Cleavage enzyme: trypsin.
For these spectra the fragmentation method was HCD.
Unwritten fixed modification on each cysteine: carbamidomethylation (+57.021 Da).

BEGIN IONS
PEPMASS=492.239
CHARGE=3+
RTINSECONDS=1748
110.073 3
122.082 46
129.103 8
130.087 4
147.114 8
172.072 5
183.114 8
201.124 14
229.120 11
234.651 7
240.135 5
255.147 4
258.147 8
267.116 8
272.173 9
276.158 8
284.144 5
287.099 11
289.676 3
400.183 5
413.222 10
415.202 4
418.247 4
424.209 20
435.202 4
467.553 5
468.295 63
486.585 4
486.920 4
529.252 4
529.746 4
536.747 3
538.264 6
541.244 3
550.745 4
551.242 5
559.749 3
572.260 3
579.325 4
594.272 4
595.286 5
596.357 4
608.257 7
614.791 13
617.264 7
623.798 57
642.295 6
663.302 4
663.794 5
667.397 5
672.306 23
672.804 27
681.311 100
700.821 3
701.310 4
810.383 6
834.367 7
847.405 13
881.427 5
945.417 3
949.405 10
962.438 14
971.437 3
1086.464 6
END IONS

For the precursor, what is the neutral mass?
The expression (m/z − 1.00728) × 3 evaluates to 1473.695 Da.

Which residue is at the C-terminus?
Lysine, written K.

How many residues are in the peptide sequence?
It contains 12 residues.

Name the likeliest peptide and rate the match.
1. IDGNLDYRDHEK, 99%

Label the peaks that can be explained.
681.311: y11++
623.798: y10++
672.804: y11-NH3++
672.306: y11-H2O++
424.209: y6++
201.124: a2+
962.438: y7+
847.405: y6+
614.791: y10-H2O++
287.099: DGN internal
229.120: b2+
258.147: a3+
129.103: y1-H2O+
147.114: y1+
276.158: y2+
538.264: y8++
595.286: y9++
400.183: b4+
172.072: GN internal
415.202: y6-H2O++
130.087: y1-NH3+
435.202: DYR internal
572.260: YRDH internal
945.417: y7-NH3+
110.073: H immonium

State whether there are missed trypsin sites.
Cleavage did not occur after R8; the total is 1.

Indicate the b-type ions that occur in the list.
b2 and b4.

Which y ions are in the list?
y1, y2, y6, y7, y8, y9, y10 and y11.